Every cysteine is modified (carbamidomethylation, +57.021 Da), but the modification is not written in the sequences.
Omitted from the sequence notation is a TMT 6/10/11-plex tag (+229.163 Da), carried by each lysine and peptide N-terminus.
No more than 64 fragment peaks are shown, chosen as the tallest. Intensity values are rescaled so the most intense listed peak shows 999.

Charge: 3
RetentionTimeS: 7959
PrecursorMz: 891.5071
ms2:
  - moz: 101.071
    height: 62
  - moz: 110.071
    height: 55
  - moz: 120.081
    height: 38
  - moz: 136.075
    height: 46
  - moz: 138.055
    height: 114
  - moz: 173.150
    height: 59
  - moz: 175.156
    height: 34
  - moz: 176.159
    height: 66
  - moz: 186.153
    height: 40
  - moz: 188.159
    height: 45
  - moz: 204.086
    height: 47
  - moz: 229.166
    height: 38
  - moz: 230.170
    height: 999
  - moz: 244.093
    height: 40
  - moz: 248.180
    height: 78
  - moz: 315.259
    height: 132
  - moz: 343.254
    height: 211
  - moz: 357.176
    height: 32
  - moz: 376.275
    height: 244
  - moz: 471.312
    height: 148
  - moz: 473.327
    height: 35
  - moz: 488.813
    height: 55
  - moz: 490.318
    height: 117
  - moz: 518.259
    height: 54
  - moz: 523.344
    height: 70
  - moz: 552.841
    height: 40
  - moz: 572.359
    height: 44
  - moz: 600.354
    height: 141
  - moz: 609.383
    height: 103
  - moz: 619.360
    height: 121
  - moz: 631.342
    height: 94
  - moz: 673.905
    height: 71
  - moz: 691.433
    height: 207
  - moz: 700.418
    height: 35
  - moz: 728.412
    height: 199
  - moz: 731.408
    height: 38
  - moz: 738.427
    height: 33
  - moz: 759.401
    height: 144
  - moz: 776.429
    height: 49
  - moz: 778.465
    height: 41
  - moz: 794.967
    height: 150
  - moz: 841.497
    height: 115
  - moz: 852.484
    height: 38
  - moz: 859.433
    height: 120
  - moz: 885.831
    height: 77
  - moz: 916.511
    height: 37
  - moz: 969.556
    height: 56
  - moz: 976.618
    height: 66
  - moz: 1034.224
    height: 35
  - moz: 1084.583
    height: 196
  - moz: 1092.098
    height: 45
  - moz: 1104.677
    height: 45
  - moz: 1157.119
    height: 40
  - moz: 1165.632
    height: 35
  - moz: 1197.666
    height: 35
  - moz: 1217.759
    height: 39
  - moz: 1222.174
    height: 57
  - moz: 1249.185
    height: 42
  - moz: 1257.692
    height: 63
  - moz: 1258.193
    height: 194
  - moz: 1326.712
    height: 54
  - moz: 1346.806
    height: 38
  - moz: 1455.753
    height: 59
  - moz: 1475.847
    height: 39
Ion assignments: {"y1": 376.275, "y2": 490.318, "y3": 619.360, "y4": 976.618, "y4^2": 488.813, "y5": 1104.677, "y5^2": 552.841, "y6": 1217.759, "y6^2": 609.383, "y7": 1346.806, "y7^2": 673.905, "y8": 1475.847, "y8^2": 738.427, "y9^2": 794.967, "y10^2": 852.484, "y11^2": 916.511, "y15^2": 1165.632, "b1": 343.254, "b2": 471.312, "b3": 600.354, "b4": 728.412, "b5": 841.497, "b6": 969.556, "b7": 1084.583, "b8": 1197.666, "b9": 1326.712, "b10": 1455.753, "b14^2": 1092.098, "y15-NH3^2": 1157.119, "a1": 315.259, "a3": 572.359, "a4": 700.418, "precursor-NH3^3": 885.831, "int(QD)": 244.093, "int(LQD)": 357.176, "immonium Q": 101.071, "whole tag": 230.170}
Rank 1: LQEQLQDLEELQKENK
Match confidence: almost certain
Modifications: only the fixed ones | Formula: C108[13C]12H201N26[15N]3O38 | Calculated monoisotopic mass: 2671.5001 Da | Error: -0.2 ppm | Cleavages seen: 15 of 15 | Protein: Nuclear mitotic apparatus protein 1 (Numa1, E9Q7G0) | Species: Mus musculus

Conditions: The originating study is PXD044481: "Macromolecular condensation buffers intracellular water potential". Biological source: Mus musculus. Conditions of this sample: material: primary lung fibroblasts; tmt channels: control, hypoosmotic, hyperosmotic, low temperature, high temperature (duplicates) mixed in one run. Digestion of the proteins employed trypsin. MS instrument: Q Exactive | fragmentation: HCD.